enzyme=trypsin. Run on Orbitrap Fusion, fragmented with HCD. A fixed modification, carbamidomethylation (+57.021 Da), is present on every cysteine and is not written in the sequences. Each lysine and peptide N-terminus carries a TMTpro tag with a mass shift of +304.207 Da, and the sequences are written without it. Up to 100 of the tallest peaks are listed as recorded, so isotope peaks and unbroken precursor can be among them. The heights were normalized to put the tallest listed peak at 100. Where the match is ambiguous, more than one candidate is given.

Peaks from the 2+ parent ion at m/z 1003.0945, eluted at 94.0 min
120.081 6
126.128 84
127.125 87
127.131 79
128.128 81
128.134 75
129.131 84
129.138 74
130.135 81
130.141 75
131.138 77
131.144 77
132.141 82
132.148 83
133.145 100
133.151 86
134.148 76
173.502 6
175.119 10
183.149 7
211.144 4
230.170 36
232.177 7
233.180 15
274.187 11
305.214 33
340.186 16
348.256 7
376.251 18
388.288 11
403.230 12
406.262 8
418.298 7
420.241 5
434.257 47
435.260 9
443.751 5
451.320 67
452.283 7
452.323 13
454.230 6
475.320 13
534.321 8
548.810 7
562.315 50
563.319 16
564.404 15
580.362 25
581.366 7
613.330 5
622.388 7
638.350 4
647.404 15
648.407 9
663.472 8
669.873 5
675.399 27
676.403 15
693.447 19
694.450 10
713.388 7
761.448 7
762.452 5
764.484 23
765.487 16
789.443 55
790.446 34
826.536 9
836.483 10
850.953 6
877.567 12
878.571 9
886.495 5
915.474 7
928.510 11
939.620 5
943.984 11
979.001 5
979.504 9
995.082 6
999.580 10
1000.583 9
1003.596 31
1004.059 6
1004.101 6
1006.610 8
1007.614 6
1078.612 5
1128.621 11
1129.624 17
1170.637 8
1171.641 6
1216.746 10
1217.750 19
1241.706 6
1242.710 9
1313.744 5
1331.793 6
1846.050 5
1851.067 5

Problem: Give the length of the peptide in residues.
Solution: Peptide length = 12 residues.

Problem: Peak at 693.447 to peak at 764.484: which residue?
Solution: The spacing of 71.037 matches alanine (A), whose residue mass is 71.037.

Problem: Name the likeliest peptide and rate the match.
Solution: EQINPLEIALEK
Conf.: 99%

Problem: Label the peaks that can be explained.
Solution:
  133.145 reporter
  127.125 reporter
  133.151 reporter
  129.131 reporter
  126.128 reporter
  132.148 reporter
  132.141 reporter
  128.128 reporter
  130.135 reporter
  127.131 reporter
  131.138 reporter
  131.144 reporter
  134.148 reporter
  130.141 reporter
  128.134 reporter
  129.138 reporter
  451.320 y1
  789.443 b4
  562.315 b2
  434.257 b1
  790.446 b4 13C
  305.214 intact tag
  675.399 b3
  580.362 y2
  764.484 y4
  693.447 y3
  563.319 b2 13C
  765.487 y4 13C
  340.186 internal PLE
  676.403 b3 13C
  647.404 a3
  452.323 y1 13C
  877.567 y5
  1128.621 b7
  1216.746 y8
  694.450 y3 13C
  999.580 b6
  1000.583 b6 13C
  435.260 b1 13C
  648.407 a3 13C
  878.571 y5 13C
  1006.610 y6
  406.262 a1
  534.321 a2
  581.366 y2 13C
  761.448 a4
  183.149 internal PL-CO
  1007.614 y6 13C
  1241.706 b8
  454.230 internal NPLE
  762.452 a4 13C
  886.495 b5
  211.144 internal PL
Probable co-eluting peptide: AVFVDLEPTVIDEVR, 2+, precursor 1003.56. Ions: y1 175.119, y2 274.187, y3 403.230, b2 475.320, b3 622.388, b5 836.483, y8 928.510, b7 1078.612, y10 1170.637